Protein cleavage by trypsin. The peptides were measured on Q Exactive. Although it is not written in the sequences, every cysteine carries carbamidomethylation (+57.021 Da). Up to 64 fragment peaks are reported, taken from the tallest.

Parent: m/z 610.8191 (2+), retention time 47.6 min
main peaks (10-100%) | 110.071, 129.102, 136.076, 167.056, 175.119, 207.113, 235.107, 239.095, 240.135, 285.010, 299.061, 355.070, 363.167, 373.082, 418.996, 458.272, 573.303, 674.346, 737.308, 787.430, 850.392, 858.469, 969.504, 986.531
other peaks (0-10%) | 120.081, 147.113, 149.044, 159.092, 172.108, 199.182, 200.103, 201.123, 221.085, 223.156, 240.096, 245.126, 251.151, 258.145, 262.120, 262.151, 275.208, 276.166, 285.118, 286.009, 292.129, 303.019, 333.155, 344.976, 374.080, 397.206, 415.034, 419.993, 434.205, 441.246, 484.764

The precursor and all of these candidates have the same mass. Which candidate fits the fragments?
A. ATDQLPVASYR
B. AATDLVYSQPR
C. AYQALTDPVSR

AYQALTDPVSR, option C. Ion types: b and y; matched: 1 for A, 1 for B and 11 for C.

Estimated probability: 99%
Fragment matches: 175.119 is y1, 262.151 is y2, 458.272 is y4, 573.303 is y5, 674.346 is y6, 787.430 is y7, 858.469 is y8, 986.531 is y9, 235.107 is b2, 363.167 is b3, 434.205 is b4, 245.126 is y2-17, 441.246 is y4-17, 969.504 is y9-17, 484.764 is y9-18^2, 207.113 is a2, 172.108 is internal QA-28, 200.103 is internal QA, 292.129 is internal YQ, 136.076 is immonium Y